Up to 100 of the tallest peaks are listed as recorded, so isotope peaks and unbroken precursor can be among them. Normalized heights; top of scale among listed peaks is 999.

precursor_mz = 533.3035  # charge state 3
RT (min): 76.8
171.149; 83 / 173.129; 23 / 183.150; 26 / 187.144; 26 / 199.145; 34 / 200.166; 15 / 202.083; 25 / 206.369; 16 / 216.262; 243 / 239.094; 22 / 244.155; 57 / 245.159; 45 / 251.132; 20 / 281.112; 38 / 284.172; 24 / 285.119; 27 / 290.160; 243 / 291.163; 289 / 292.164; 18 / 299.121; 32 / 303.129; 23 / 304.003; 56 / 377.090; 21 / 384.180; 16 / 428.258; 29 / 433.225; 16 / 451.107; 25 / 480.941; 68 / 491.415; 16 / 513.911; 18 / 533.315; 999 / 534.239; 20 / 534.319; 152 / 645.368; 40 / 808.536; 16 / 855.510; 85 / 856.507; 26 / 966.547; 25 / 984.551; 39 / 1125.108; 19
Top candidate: VVSNTIEPITLFHK [high, 85%]; alternatively VVSNTIEPLTLFHK [very low, 5%]
The sequence fits with Ile and with Leu.
Mods: none
Precursor mass error: +0.7 ppm
Observed mass: 1596.889 Da
Order not shown by the fragments: S3-I6, P8-I9, T10-F12, H13-K14
Peak assignments (first sequence):
171.149 → a2
199.145 → b2
284.172 → y2
285.119 → int(SNT-18)
303.129 → int(SNT)
428.258 → y7^2
645.368 → y5
855.510 → y7
856.507 → y7 13C
966.547 → y8-18
984.551 → y8

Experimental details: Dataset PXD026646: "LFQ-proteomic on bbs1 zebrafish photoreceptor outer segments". Source species: Danio rerio. Study of the role of Bbs1/BBSome in zebrafish photoreceptor outer segment protein composition. Outer segments were mechanically isolated and sucrose-gradient enriched from adult (5 month) zygotic bbs1 mutants and wild-type sibling controls (4 pooled samples each) and analysed by label-free quantitative proteomics. Experimental condition: material: photoreceptor outer segments (retina); genotype: wild type sibling; time: adult, 5 months; extract: sucrose gradient enriched outer segments. Enzyme: trypsin. Fragmentation by HCD; spectra measured on Q Exactive HF.